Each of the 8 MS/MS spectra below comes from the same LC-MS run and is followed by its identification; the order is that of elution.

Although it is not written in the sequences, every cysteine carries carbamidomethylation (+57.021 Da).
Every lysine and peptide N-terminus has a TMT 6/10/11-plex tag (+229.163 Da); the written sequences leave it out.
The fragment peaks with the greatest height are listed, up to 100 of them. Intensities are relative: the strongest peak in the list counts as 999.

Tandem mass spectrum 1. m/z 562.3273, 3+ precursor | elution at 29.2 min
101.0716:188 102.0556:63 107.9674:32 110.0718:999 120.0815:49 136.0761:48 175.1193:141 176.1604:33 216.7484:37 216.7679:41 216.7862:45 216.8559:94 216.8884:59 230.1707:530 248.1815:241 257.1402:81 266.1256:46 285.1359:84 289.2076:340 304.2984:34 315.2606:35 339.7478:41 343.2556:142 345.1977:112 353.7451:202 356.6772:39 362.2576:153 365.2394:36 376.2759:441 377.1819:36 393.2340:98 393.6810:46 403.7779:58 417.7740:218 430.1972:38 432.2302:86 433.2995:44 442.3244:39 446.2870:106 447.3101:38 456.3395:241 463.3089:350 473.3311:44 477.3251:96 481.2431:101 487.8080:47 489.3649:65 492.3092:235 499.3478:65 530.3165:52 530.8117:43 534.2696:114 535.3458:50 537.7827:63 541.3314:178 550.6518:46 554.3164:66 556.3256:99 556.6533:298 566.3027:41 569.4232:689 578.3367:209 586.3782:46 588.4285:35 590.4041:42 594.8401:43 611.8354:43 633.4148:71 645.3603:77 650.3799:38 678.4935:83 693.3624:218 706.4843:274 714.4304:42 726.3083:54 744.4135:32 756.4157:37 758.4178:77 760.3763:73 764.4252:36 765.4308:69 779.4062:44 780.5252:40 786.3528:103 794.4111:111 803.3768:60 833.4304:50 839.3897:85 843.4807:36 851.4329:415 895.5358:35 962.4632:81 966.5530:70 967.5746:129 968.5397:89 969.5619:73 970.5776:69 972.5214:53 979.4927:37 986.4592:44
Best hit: LLLHQGTDDSK (very high, 99%)
Fragment annotation:
- 376.28: y1
- 463.31: y2
- 578.34: y3
- 693.36: y4
- 794.41: y5
- 851.43: y6
- 979.49: y7
- 343.26: b1
- 456.34: b2
- 569.42: b3
- 706.48: b4
- 353.75: b4^2
- 417.77: b5^2
- 446.29: b6^2
- 611.84: b9^2
- 962.46: y7-NH3
- 481.24: y7-H2O^2
- 487.81: b7-H2O^2
- 315.26: a1
- 556.33: prec-H2O^3
- 556.65: prec-NH3^3
- 266.13: internal HQ
- 101.07: immonium Q
- 110.07: immonium H
- 230.17: whole tag

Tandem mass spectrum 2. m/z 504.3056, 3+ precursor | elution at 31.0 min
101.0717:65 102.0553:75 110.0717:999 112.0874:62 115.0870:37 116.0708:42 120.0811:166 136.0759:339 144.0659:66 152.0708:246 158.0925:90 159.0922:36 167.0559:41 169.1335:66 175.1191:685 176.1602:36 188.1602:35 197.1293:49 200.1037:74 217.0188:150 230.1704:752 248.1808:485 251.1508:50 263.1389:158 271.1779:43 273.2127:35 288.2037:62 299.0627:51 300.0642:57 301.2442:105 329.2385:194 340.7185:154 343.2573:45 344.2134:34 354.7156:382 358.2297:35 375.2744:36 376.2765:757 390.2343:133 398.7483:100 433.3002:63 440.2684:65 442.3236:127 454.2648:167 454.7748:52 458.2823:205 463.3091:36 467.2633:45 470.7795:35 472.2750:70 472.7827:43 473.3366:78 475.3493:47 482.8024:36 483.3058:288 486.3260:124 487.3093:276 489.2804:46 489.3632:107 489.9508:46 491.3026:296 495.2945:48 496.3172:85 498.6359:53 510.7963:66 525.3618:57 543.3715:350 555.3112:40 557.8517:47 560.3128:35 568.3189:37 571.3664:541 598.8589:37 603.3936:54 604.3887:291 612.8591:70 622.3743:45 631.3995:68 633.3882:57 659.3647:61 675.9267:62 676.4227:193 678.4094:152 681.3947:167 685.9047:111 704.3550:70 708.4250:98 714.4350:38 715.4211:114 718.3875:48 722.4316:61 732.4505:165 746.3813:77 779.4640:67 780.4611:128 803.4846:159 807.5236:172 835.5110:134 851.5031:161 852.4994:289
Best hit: VELHAQLDK (very high, 99%)
Fragment annotation:
- 376.28: y1
- 491.30: y2
- 604.39: y3
- 732.45: y4
- 803.48: y5
- 470.78: y6^2
- 329.24: b1
- 458.28: b2
- 571.37: b3
- 708.43: b4
- 354.72: b4^2
- 779.46: b5
- 390.23: b5^2
- 454.26: b6^2
- 568.32: b8^2
- 714.44: y4-H2O
- 715.42: y4-NH3
- 440.27: b2-H2O
- 301.24: a1
- 543.37: a3
- 498.64: prec-NH3^3
- 101.07: immonium Q
- 102.06: immonium E
- 110.07: immonium H
- 230.17: whole tag

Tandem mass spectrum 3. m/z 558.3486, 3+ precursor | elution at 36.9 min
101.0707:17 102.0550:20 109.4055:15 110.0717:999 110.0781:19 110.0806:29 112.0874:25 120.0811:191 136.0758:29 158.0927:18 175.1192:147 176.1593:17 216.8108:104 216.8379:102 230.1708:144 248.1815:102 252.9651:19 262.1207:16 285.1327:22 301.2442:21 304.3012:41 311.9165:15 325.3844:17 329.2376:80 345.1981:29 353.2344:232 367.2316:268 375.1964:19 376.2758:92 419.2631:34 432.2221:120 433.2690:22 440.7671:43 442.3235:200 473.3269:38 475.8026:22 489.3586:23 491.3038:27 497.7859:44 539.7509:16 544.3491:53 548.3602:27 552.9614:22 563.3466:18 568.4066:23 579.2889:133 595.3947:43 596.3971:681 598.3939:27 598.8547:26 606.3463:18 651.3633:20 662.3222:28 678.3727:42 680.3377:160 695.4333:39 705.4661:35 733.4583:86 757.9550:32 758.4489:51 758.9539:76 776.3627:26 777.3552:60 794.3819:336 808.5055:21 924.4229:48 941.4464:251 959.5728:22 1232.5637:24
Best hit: DKYLFATK (high, 90%)
Fragment annotation:
- 376.28: y1
- 548.36: y3
- 695.43: y4
- 808.51: y5
- 345.20: b1
- 433.27: b3^2
- 563.35: b5^2
- 598.85: b6^2
- 120.08: immonium F
- 136.08: immonium Y
- 230.17: whole tag
Likely also present: VLPGHFNTFGAER/3 at m/z 558.64, with y1 175.12, y3 375.20, y4 432.22, b2 442.32, y5 579.29, b4 596.40, y6 680.34, b5 733.46, y7 794.38, y8 941.45

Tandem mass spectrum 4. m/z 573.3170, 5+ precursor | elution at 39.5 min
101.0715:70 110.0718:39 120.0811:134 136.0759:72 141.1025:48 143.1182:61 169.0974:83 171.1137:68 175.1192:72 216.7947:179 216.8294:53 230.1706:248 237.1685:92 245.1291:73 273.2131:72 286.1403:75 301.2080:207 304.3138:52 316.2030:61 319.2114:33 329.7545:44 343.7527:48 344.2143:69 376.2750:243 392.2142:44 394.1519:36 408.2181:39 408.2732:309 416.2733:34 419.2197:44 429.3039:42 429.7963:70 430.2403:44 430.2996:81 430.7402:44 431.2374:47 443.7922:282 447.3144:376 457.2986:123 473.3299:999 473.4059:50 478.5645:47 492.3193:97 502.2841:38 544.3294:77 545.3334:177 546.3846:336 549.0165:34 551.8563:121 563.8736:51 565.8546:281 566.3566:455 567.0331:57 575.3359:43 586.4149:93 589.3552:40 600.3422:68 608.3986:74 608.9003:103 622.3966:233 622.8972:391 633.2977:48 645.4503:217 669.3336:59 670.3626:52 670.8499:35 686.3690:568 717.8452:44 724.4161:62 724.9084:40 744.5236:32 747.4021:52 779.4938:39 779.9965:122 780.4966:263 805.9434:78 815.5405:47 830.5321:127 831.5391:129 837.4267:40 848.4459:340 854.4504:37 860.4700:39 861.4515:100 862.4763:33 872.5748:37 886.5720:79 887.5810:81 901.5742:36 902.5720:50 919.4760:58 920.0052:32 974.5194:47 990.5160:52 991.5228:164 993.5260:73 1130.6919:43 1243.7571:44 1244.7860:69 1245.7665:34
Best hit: NIDNPAVADIYTEHAHQVVVAK (very high, 99%)
Fragment annotation:
- 376.28: y1
- 447.31: y2
- 546.38: y3
- 645.45: y4
- 744.52: y5
- 872.57: y6
- 724.42: y11^2
- 805.94: y12^2
- 862.48: y13^2
- 575.34: y13^3
- 920.01: y14^2
- 670.36: y16^3
- 344.21: b1
- 457.30: b2
- 686.37: b4
- 854.45: b6
- 669.33: b4-NH3
- 837.43: b6-NH3
- 429.30: a2
- 544.33: a3
- 286.14: internal VAD
- 101.07: immonium Q
- 110.07: immonium H
- 136.08: immonium Y
- 230.17: whole tag

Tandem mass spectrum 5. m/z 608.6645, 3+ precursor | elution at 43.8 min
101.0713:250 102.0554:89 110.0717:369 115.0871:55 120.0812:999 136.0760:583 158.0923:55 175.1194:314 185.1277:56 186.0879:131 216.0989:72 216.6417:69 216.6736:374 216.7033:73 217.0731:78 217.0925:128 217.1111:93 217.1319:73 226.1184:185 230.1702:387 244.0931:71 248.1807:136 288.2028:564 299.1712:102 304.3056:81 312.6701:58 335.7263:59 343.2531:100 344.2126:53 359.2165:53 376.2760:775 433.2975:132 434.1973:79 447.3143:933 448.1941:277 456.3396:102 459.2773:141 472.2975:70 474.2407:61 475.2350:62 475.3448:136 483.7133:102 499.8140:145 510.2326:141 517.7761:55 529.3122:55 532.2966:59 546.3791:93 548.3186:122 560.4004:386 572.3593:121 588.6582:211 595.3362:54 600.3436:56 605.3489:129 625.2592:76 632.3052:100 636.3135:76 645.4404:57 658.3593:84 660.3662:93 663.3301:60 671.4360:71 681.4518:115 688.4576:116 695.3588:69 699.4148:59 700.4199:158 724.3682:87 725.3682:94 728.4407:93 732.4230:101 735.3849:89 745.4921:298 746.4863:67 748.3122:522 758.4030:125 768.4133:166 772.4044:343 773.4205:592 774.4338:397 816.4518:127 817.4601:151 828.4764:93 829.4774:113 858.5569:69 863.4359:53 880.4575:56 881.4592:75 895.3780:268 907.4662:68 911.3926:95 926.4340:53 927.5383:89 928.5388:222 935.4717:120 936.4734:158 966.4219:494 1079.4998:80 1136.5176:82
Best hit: EDCNFALGQLAK (very high, 99%)
Fragment annotation:
- 376.28: y1
- 447.31: y2
- 560.40: y3
- 688.46: y4
- 858.56: y6
- 359.22: b1
- 474.24: b2
- 748.31: b4
- 895.38: b5
- 966.42: b6
- 1079.50: b7
- 1136.52: b8
- 671.44: y4-NH3
- 728.44: y5-NH3
- 724.37: y11-H2O^2
- 299.17: internal LGQ
- 101.07: immonium Q
- 102.06: immonium E
- 120.08: immonium F
- 230.17: whole tag
Likely also present: IEGENYLPQPIYR/3 at m/z 607.66, with y1 175.12, b2 472.30, y4 548.32, b4 658.36, b5 772.40, b6 935.47

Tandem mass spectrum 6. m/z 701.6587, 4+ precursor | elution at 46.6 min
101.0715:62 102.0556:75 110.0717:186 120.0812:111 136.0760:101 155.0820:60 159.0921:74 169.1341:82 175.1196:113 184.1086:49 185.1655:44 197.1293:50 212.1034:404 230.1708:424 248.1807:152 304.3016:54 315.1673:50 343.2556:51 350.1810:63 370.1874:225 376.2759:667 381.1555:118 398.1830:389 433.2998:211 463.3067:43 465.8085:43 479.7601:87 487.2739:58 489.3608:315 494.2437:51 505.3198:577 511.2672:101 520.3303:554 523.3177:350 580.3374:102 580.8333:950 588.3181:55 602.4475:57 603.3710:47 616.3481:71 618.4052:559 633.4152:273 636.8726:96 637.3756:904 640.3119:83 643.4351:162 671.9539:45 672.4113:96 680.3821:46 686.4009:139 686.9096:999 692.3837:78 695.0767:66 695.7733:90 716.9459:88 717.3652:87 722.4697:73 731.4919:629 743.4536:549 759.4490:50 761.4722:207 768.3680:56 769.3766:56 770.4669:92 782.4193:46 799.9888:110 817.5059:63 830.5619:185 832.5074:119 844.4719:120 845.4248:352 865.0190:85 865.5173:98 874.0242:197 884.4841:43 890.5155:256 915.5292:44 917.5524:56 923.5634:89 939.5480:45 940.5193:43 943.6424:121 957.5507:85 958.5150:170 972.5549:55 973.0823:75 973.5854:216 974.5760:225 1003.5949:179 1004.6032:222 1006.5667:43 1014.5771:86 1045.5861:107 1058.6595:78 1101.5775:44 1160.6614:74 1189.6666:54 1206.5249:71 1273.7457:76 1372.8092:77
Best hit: QETEQLVSNLKEENTLLK (high, 90%)
Fragment annotation:
- 376.28: y1
- 489.36: y2
- 602.45: y3
- 716.95: y8^2
- 874.02: y11^2
- 923.56: y12^2
- 487.27: b2
- 588.32: b3
- 717.37: b4
- 845.42: b5
- 958.52: b6
- 1101.58: b15^2
- 865.02: y11-H2O^2
- 865.52: y11-NH3^2
- 101.07: immonium Q
- 102.06: immonium E
- 230.17: whole tag
Likely also present: KLTEDDLVLLEK/3 at m/z 701.77, with y2 505.32, y3 618.41, y4 731.49, y5 830.56, y6 943.64, b6 1160.66, b7 1273.75, b8 1372.81

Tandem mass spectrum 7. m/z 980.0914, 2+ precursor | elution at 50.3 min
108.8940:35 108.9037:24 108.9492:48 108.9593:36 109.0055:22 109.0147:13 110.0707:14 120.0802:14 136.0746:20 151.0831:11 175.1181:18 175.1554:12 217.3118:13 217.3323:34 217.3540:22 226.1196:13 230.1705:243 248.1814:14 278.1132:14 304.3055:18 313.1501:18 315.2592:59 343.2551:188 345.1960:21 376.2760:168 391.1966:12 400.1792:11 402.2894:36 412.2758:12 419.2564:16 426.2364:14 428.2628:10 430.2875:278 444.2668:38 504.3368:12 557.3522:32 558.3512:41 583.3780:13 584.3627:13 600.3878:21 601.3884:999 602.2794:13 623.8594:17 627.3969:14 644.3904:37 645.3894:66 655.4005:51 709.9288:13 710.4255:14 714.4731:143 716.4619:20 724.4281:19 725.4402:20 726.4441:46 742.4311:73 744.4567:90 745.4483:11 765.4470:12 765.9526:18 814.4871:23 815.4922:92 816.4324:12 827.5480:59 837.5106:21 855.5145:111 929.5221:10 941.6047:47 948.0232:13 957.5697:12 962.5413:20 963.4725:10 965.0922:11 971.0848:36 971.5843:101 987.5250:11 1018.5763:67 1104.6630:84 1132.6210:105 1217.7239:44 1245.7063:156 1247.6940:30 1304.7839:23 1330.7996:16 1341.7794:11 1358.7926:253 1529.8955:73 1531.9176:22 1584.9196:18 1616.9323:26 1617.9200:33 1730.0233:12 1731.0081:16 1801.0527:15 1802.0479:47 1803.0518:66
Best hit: LSPQSIYNLLPQK (very high, 99%)
Fragment annotation:
- 376.28: y1
- 504.34: y2
- 601.39: y3
- 714.47: y4
- 941.60: y6
- 1104.66: y7
- 1304.78: y9
- 1529.90: y11
- 765.45: y11^2
- 1616.93: y12
- 343.26: b1
- 430.29: b2
- 655.40: b4
- 742.43: b5
- 855.51: b6
- 1018.58: b7
- 1132.62: b8
- 1245.71: b9
- 1358.79: b10
- 583.38: y3-H2O
- 584.36: y3-NH3
- 412.28: b2-H2O
- 837.51: b6-H2O
- 315.26: a1
- 402.29: a2
- 1330.80: a10
- 971.08: prec-H2O^2
- 971.58: prec-NH3^2
- 226.12: internal PQ
- 278.11: internal YN
- 313.15: internal SPQ
- 391.20: internal IYN
- 426.24: internal PQSI
- 136.07: immonium Y
- 230.17: whole tag
- 765.95: y11^2 13C

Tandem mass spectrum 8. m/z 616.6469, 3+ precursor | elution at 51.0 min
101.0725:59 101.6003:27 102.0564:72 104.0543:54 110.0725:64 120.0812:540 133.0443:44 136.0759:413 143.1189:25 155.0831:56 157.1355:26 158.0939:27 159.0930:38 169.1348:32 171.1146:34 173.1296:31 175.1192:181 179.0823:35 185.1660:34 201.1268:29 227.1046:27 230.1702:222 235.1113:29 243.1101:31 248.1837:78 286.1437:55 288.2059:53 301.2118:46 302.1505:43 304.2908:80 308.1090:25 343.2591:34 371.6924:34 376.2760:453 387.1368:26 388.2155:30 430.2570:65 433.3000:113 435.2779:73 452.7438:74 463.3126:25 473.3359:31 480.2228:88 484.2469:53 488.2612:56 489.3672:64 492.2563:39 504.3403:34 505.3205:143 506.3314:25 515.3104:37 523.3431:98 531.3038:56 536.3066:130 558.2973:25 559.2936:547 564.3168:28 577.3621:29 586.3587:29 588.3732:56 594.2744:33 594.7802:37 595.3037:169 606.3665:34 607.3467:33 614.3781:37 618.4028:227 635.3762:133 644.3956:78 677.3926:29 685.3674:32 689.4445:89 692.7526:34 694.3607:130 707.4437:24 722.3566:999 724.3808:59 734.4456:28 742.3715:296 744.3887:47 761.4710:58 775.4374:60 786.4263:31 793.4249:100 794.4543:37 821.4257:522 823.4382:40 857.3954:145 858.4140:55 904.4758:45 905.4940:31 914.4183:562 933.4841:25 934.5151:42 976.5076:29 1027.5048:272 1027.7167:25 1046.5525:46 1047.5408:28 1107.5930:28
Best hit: AEEYVLGDFCFLR (very high, 99%)
Fragment annotation:
- 175.12: y1
- 288.21: y2
- 435.28: y3
- 595.30: y4
- 742.37: y5
- 371.69: y5^2
- 857.40: y6
- 914.42: y7
- 1027.50: y8
- 301.21: b1
- 430.26: b2
- 559.29: b3
- 722.36: b4
- 821.43: b5
- 934.52: b6
- 158.09: y1-NH3
- 531.30: a3
- 694.36: a4
- 143.12: internal LG-CO
- 171.11: internal LG
- 308.11: internal FC
- 102.06: immonium E
- 120.08: immonium F
- 133.04: immonium C(cam)
- 136.08: immonium Y
- 230.17: whole tag

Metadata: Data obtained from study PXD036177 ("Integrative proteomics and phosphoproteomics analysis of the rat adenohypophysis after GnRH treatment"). The sample is from Rattus norvegicus. Experimental condition: material: adenohypophysis; multiplexed conditions: negative control and GnRH (gonadorelin) treated. Cleaved with trypsin. The instrument in this experiment was Q Exactive HF; ions were fragmented by HCD.